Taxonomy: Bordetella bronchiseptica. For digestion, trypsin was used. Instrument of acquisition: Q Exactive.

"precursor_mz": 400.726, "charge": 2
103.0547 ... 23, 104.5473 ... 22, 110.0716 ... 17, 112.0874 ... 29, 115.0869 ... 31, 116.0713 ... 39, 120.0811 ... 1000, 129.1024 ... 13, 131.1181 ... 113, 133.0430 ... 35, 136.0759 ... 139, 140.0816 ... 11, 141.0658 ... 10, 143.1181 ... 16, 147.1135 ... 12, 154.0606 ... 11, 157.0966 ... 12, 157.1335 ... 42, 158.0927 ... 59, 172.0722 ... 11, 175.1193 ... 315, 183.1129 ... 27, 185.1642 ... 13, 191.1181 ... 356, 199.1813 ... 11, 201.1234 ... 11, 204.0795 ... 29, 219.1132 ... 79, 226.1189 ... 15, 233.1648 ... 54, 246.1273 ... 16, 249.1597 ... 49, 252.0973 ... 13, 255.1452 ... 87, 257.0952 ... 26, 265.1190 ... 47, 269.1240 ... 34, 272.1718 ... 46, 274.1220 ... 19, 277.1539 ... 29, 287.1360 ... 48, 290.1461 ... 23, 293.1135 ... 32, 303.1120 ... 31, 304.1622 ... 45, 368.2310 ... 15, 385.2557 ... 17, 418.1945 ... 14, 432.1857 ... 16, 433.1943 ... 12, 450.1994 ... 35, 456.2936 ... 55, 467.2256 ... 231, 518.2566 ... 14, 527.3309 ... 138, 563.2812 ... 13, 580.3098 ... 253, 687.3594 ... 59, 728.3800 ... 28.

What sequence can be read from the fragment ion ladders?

A neutral mass of 799.437 Da follows from the precursor at m/z 400.726 with charge 2+.

We read the y series from the C-terminus, starting from water plus a proton (19.018):
y1 175.1193: +156.1015 = R
y2 272.1718: +97.0525 = P
y3 385.2557: +113.0839 = L/I
y4 456.2936: +71.0379 = A
y5 527.3309: +71.0373 = A
y6 687.3594: +160.0285 = C(+57.02)
What is left from the last y ion to MH+: 113.09 = L/I

The peptide LC[Carbamidomethyl]AALPR is the match, with a theoretical mass of 799.437 Da. Telling L from I takes more than these masses.

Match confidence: 0.99
Annotation: 175.1193 y1, 272.1718 y2, 385.2557 y3, 456.2936 y4, 527.3309 y5, 687.3594 y6, 274.1220 b2, 158.0927 y1-NH3, 255.1452 y2-NH3, 368.2310 y3-NH3, 246.1273 a2, 303.1120 int(C[Carbamidomethyl]AA), 112.0874 imm R-NH3, 133.0430 imm C(cam)